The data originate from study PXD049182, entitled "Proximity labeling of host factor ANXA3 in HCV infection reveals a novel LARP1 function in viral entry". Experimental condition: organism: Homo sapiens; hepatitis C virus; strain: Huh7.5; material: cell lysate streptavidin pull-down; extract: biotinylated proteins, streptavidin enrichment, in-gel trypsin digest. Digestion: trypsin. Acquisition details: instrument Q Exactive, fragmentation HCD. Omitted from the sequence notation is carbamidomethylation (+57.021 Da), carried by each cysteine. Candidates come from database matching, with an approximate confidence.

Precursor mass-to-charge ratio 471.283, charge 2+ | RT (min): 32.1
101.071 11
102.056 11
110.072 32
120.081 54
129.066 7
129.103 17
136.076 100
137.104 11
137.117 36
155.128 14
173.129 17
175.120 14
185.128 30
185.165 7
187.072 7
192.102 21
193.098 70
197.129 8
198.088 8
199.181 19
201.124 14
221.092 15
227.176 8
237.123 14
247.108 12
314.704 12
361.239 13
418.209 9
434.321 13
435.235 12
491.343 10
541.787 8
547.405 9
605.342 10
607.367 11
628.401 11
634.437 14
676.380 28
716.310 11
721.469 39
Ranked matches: {"GYSSLLK[Label:13C(6)15N(2)]R[Label:13C(6)15N(4)]": "very strong"}
Formula: C29[13C]12H70N6[15N]6O12
Share of listed intensity explained: 39%
Bonds covered: 5 of 7
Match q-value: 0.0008
Neutral mass: 940.551 Da
Residues whose order the peaks leave open: G1-Y2, L6-K7
Peaks accounted for:
185.128 → y1
434.321 → y3
547.405 → y4
634.437 → y5
721.469 → y6
361.239 → y6²⁺
221.092 → b2
193.098 → a2
136.076 → immonium Y